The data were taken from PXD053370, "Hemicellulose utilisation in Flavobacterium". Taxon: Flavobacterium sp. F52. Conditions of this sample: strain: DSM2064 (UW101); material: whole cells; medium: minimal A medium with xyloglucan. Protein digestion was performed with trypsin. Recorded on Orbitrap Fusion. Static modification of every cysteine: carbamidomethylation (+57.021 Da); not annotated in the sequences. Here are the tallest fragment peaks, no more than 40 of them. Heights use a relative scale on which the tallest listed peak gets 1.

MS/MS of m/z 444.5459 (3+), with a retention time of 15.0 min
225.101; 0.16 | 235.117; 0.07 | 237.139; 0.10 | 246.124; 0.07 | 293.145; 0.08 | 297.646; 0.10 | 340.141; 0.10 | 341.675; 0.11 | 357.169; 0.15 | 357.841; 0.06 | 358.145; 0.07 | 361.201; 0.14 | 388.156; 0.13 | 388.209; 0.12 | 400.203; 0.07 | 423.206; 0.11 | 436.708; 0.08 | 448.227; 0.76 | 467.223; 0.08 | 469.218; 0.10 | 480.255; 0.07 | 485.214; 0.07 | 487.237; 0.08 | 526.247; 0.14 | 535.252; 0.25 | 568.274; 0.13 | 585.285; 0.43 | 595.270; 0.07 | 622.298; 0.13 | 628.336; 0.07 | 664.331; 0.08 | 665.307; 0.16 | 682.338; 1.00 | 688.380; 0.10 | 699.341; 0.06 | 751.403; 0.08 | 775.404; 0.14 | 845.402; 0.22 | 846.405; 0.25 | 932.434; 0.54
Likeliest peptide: YVHSYPHSWR
Confidence in the match: high
Modifications: none | Elemental formula: C63H82N18O15 | Theoretical neutral mass: 1330.6207 Da | Mass error: -3.6 ppm | Intensity explained: 70% | Cleavages seen: 7 of 9 | Neutral mass: 1330.616 Da | Order not fixed by the main ion series: Y1-V2, W9-R10
Interpreted peaks: y2 (361.201) | y3 (448.227) | y4 (585.285) | y4++ (293.145) | y5 (682.338) | y5++ (341.675) | y6 (845.402) | y6++ (423.206) | y7 (932.434) | y8++ (535.252) | y8+++ (357.169) | b3 (400.203) | b4 (487.237) | y4-NH3 (568.274) | y5-H2O (664.331) | y5-NH3 (665.307) | y8-H2O++ (526.247) | b4-H2O (469.218) | b4-H2O++ (235.117) | int. HSYP (485.214)